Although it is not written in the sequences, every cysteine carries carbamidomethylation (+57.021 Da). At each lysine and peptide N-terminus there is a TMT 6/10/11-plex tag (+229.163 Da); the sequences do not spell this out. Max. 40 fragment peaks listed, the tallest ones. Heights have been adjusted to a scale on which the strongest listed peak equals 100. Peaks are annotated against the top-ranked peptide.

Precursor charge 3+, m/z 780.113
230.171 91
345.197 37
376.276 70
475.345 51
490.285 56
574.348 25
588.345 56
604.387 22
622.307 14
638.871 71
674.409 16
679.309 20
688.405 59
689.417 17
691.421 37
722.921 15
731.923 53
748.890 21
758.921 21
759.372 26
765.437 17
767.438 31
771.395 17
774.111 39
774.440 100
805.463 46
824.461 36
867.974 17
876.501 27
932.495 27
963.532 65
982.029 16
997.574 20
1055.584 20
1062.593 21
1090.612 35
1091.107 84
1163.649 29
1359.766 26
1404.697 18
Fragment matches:
  230.171 cleaved tag
  345.197 b1
  376.276 y1
  475.345 y2
  490.285 b4²⁺
  588.345 b6²⁺
  604.387 y3
  622.307 b3
  638.871 b7²⁺
  688.405 b8²⁺
  691.421 y4
  722.921 b9-H2O²⁺
  731.923 b9²⁺
  758.921 b10-NH3²⁺
  767.438 b10²⁺
  774.111 p-H2O³⁺
  774.440 p-NH3³⁺
  805.463 y5
  824.461 b11²⁺
  867.974 b12²⁺
  876.501 y6
  932.495 b13²⁺
  963.532 y7
  982.029 b14²⁺
  997.574 y14²⁺
  1062.593 y8
  1163.649 y9
  1359.766 y11
Likeliest peptide: DYNKPVTVSANSEVK
P(correct): 99%
Mods: only the fixed ones | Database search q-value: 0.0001 | Order taken from the database: Y2-N3, P5-V6

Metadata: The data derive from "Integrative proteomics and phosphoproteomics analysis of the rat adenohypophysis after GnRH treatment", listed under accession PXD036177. Sample origin: Rattus norvegicus. Recorded for this sample: material: adenohypophysis; multiplexed conditions: negative control and GnRH (gonadorelin) treated. The sample was digested using trypsin. The fragmentation method was HCD, and the measurements were made on Q Exactive HF.